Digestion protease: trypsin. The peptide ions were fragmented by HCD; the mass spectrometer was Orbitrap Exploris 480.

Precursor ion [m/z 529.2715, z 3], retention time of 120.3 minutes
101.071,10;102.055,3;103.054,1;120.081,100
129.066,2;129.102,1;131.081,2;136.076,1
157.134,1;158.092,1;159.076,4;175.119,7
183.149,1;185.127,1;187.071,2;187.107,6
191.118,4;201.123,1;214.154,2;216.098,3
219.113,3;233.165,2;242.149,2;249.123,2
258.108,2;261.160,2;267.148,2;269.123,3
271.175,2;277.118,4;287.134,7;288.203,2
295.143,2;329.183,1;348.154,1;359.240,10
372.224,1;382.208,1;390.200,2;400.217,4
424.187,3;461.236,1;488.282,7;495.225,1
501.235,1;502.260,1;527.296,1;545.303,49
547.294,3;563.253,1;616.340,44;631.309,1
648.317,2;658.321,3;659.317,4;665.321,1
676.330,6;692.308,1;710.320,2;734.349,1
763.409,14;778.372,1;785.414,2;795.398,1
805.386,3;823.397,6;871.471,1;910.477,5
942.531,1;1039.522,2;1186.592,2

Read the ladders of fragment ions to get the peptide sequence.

Neutral mass 1584.793 Da (precursor m/z 529.2715, 3+).

Here is the y series, read from the C-terminus and starting from water plus a proton (19.018):
y1 175.119: +156.101 = R
y2 288.203: +113.084 = L/I
y3 359.240: +71.037 = A
y4 488.282: +129.042 = E
y5 545.303: +57.021 = G
y6 616.340: +71.037 = A
y7 763.409: +147.069 = F
y8 910.477: +147.068 = F
y9 1039.522: +129.045 = E
y10 1186.592: +147.070 = F
Step from the final y ion to the whole peptide (MH+): 399.21 = residues left unassigned

From a start of one proton (1.007), the b ions read from the N-terminal end:
b2 159.076: +158.069 = possibly A + S, or G + T (order not shown)
b3 287.134: +128.058 = Q
b4 400.217: +113.083 = L/I
b6 676.330: +276.113 = possibly E + F (order not shown)
b7 823.397: +147.067 = F

Partial sequence: <158.069>QLFEFFAGEALR. Each L may be isoleucine.

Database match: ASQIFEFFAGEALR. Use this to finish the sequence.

158.069 Da is AS, whose residues add up to 158.069.
Whole peptide: calculated 1584.794 Da, measured 1584.793.

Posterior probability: 0.99
Annotation: 175.119 y(1), 288.203 y(2), 359.240 y(3), 488.282 y(4), 545.303 y(5), 616.340 y(6), 763.409 y(7), 382.208 y(7)^2+, 910.477 y(8), 1039.522 y(9), 1186.592 y(10), 159.076 b(2), 287.134 b(3), 400.217 b(4), 676.330 b(6), 823.397 b(7), 158.092 y(1)-NH3, 271.175 y(2)-NH3, 527.296 y(5)-H2O, 269.123 b(3)-H2O, 658.321 b(6)-H2O, 805.386 b(7)-H2O, 131.081 a(2), 372.224 a(4), 795.398 a(7), 129.066 int. AG, 157.134 int. AL-CO, 185.127 int. AL, 187.071 int. GE, 191.118 int. FA-CO, 214.154 int. QI-CO, 216.098 int. SQ, 219.113 int. FA, 233.165 int. IF-CO, 242.149 int. QI, 249.123 int. FE-CO, 258.108 int. AGE, 261.160 int. IF, 267.148 int. FF-CO, 277.118 int. FE, 295.143 int. FF, 329.183 int. SQI, 390.200 int. IFE, 424.187 int. FEF, 495.225 int. EFFA, 101.071 imm Q, 102.055 imm E, 120.081 imm F